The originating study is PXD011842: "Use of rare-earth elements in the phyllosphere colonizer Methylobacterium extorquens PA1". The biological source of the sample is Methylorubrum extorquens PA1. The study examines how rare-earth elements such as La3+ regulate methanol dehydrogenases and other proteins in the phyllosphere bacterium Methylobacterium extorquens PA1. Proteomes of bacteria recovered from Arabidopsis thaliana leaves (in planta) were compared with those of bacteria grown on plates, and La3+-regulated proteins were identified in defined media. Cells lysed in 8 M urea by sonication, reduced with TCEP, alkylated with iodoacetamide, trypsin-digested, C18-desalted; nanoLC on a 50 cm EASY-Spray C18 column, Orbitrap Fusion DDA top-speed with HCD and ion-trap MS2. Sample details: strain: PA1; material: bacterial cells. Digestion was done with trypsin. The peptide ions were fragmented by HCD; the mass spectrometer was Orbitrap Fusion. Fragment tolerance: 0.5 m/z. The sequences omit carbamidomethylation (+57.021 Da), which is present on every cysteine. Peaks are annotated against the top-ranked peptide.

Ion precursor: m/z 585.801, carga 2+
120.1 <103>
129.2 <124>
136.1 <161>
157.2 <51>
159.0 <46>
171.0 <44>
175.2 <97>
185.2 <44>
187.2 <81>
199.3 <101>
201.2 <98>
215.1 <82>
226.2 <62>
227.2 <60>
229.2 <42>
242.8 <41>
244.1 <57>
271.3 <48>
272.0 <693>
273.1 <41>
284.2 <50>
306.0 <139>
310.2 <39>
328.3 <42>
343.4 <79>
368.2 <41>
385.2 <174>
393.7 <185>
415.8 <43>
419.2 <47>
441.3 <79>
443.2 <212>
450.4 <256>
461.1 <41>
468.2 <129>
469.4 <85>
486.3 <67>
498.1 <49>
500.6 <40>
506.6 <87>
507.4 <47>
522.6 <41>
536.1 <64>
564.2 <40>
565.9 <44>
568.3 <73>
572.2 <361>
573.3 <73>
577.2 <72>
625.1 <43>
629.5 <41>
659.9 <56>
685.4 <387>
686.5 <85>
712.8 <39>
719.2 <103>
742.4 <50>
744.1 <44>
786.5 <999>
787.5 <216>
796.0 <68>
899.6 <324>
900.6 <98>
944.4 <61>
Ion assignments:
159.0 → b1+
175.2 → y1+
244.1 → a2+
272.0 → b2+
306.0 → y2+
343.4 → y5++
385.2 → b3+
393.7 → y6++
443.2 → y3+
450.4 → y7++
468.2 → b4-H2O+
486.3 → b4+
572.2 → y4+
573.3 → y4+ 13C
685.4 → y5+
686.5 → y5+ 13C
786.5 → y6+
787.5 → y6+ 13C
899.6 → y7+
900.6 → y7+ 13C
Proposed peptides:
1) (carb)-DIITIEHMR (prob. 0.85)
Modifications: carbamylation on the N-terminus; Molecular formula: C49H83N15O16S; Explained intensity: 63%; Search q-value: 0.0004; Protein match: Adenosylhomocysteinase (ahcY, A9VYP7); Organism: Methylorubrum extorquens; Neutral mass: 1169.587 Da